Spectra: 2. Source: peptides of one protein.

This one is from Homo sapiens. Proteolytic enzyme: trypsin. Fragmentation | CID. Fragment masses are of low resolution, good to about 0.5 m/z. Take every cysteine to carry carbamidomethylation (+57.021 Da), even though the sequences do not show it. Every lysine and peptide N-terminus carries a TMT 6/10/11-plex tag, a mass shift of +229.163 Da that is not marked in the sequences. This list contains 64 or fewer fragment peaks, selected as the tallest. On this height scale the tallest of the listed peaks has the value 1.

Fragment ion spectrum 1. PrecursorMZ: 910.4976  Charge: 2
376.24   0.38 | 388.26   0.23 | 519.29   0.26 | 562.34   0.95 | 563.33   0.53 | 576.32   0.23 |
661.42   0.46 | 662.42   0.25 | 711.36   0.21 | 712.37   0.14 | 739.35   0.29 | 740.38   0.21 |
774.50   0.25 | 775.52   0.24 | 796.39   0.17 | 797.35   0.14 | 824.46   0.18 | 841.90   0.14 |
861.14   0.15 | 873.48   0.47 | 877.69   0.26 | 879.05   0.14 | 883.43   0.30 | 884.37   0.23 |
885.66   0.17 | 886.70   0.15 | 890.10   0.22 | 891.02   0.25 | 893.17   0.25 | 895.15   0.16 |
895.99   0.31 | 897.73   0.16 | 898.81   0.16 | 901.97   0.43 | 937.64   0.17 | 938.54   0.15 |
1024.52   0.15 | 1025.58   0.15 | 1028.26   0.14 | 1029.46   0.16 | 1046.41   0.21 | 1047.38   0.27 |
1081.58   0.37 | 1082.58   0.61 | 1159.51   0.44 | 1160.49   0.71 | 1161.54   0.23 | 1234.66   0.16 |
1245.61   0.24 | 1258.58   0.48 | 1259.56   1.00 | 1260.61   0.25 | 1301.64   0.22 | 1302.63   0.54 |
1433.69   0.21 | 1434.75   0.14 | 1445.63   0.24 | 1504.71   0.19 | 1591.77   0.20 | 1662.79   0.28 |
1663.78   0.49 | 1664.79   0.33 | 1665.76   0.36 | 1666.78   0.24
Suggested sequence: SAMGYGSYLVWK (secure)
Fragment annotation:
y1: 376.24
b2: 388.26
b3: 519.29
y2: 562.34
b4: 576.32
y3: 661.42
y3 13C: 662.42
a5: 711.36
b5: 739.35
y4: 774.50
b6: 796.39
b7: 883.43
precursor-H2O^2+: 901.97
y5: 937.64
y6: 1024.52
b8: 1046.41
y7: 1081.58
b9: 1159.51
b10: 1258.58
y9: 1301.64

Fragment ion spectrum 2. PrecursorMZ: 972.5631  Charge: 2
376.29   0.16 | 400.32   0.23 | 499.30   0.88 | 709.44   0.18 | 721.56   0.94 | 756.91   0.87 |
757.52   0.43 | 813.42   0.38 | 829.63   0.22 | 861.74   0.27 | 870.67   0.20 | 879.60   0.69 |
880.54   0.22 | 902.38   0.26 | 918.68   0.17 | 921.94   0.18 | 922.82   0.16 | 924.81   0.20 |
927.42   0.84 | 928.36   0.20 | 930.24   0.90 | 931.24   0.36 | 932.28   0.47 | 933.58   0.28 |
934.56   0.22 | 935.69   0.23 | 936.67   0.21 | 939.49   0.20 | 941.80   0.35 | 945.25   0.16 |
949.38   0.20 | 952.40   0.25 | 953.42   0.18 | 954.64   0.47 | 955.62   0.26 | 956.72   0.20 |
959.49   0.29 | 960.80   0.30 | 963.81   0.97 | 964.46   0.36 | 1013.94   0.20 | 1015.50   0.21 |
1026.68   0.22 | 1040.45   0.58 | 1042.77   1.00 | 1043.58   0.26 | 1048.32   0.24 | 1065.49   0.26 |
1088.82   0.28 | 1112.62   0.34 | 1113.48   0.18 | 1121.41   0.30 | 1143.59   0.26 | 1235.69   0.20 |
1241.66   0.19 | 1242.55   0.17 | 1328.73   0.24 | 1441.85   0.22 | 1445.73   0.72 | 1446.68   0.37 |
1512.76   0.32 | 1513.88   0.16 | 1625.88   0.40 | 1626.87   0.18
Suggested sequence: AVVPLGLYTGQLALNW (secure)
Fragment annotation:
b2: 400.32
b3: 499.30
b5: 709.44
b7: 879.60
b7 13C: 880.54
y8: 902.38
precursor-H2O^2+: 963.81
precursor-NH3^2+: 964.46
b8: 1042.77
b8 13C: 1043.58
y9: 1065.49
b9: 1143.59
y11: 1235.69
b11: 1328.73
b12: 1441.85
y13: 1445.73
y13 13C: 1446.68
b13: 1512.76
b13 13C: 1513.88
b14: 1625.88
b14 13C: 1626.87

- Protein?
  Translocator protein (TSPO, P30536).

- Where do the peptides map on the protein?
  SAMGYGSYLVWK (58-69), AVVPLGLYTGQLALNW (78-93).

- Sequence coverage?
  A total of 28 of 169 residues (17%).